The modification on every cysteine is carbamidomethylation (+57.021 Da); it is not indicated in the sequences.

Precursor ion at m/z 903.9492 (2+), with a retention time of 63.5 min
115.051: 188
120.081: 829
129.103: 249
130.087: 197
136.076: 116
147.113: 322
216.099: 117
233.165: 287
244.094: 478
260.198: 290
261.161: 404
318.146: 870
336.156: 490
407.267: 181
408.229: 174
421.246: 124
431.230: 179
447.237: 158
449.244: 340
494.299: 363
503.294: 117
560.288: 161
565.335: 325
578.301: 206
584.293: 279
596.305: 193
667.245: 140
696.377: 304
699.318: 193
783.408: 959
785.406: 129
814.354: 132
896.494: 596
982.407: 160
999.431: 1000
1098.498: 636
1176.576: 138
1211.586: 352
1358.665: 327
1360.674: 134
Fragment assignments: 147.113 y1 +K, 447.237 y3 +NW, 584.293 y4 +H, 699.318 y5 +D, 814.354 y6 +D, 999.431 y8 +GQ, 1098.498 y9 +V, 1211.586 y10 +L, 1358.665 y11 +F, 336.156 b3 +STF, 449.244 b4 +L, 596.305 b5 +F, 1360.674 b12, 129.103 y1-H2O, 130.087 y1-NH3, 982.407 y8-NH3, 318.146 b3-H2O, 431.230 b4-H2O, 578.301 b5-H2O, 421.246 a4, 216.099 int. QD-CO, 233.165 int. FL-CO, 244.094 int. QD, 261.161 int. FL, 408.229 int. FLF, 120.081 F immonium
First choice: STFLFLVGQDDHNWK
Estimated probability: 0.99
Modifications: none | Molecular formula: C84H119N21O24 | Theoretical neutral mass: 1805.8737 Da | Share of listed intensity explained: 69% | Bonds covered: 10 of 14 | Precursor neutral mass: 1805.884 Da | Order taken from the database: S1-F3, G8-Q9, N13-W14

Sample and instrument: Source organism: Homo sapiens. How were the ions fragmented? By HCD.